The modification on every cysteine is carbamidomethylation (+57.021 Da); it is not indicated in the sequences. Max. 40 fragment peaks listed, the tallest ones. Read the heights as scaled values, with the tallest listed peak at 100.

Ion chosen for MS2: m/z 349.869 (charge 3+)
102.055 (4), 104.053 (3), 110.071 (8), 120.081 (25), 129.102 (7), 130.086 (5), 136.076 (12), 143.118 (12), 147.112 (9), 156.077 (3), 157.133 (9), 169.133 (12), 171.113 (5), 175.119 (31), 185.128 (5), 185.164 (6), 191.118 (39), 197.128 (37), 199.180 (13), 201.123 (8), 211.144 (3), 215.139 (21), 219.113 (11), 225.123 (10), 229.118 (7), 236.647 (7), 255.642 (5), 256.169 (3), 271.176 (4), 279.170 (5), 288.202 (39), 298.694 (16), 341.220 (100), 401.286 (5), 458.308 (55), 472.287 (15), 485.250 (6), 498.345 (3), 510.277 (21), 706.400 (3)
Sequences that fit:
- VELPVPTHR 0.90
PTMs: none; Formula: C47H78N14O13; Intensity explained: 15%; Order not shown by the fragments: V1-E2, P4-V5, P6-H8
Assignments: y1 at 175.119, y4 at 510.277, y4 2+ at 255.642, y6 at 706.400, b2 at 229.118, a2 at 201.123, immonium E at 102.055, immonium H at 110.071

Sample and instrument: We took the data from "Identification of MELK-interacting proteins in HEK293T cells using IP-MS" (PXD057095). The sample was taken from Homo sapiens. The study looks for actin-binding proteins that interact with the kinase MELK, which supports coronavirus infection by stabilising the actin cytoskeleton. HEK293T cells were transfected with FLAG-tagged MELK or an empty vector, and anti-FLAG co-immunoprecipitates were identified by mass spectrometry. Sample details: strain: HEK293T; material: cell lysate; extract: anti-FLAG immunoprecipitate, 3×FLAG peptide eluate; time: 48 h after transfection. The protease here was trypsin. Acquisition: HCD on Q Exactive HF.